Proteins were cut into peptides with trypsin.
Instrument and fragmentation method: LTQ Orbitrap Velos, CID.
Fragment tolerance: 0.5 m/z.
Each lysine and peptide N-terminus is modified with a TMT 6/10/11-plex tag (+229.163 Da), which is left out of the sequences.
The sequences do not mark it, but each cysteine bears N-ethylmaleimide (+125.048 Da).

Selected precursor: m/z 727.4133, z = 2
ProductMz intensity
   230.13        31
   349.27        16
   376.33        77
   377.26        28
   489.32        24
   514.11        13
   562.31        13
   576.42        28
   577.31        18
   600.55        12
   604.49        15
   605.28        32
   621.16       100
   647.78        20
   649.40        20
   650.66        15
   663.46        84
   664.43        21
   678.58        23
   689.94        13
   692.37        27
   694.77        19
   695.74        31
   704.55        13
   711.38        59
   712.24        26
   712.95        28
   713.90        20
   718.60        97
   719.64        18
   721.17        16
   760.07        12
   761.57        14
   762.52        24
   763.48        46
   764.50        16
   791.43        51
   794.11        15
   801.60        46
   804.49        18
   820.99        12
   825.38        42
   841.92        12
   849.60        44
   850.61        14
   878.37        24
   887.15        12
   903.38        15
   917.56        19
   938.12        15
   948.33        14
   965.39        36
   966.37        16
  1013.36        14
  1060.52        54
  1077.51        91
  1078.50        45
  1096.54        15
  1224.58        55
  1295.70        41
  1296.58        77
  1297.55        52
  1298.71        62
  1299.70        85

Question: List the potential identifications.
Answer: FCSVSSIK, secure

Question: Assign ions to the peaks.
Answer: 376.33 y1, 489.32 y2, 576.42 y3, 663.46 y4, 762.52 y5, 849.60 y6, 1077.51 y7, 377.26 b1, 605.28 b2, 692.37 b3, 791.43 b4, 878.37 b5, 965.39 b6, 1060.52 b7-18, 349.27 a1, 718.60 prec-18^2, 850.61 y6 iso1, 966.37 b6 iso1